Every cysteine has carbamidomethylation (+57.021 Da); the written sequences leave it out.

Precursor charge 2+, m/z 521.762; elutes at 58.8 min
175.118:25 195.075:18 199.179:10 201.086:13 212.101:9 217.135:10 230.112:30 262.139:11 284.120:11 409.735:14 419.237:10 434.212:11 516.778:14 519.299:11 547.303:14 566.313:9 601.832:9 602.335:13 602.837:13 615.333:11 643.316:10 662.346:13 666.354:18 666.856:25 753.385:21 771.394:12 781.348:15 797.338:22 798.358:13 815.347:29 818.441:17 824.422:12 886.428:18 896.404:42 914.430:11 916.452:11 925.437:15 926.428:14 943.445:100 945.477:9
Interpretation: VGDQVLFDK and a sodium ion in place of a proton (+21.982 Da), position not fixed by the fragments [strong, 90%]
Measured neutral mass: 1041.509 Da
What each peak is: 284.120 y2 | 753.385 y6-H2O | 771.394 y6 | 886.428 y7 | 896.404 b8 | 925.437 y8-H2O | 926.428 y8-NH3 | 943.445 y8

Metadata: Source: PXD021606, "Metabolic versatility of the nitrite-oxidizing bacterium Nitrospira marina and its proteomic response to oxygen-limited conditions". Species sampled: Nitrospira marina Nb-295. The sample: strain: Nb-295; material: cells. Digestion enzyme: trypsin. Acquisition instrument: Q Exactive.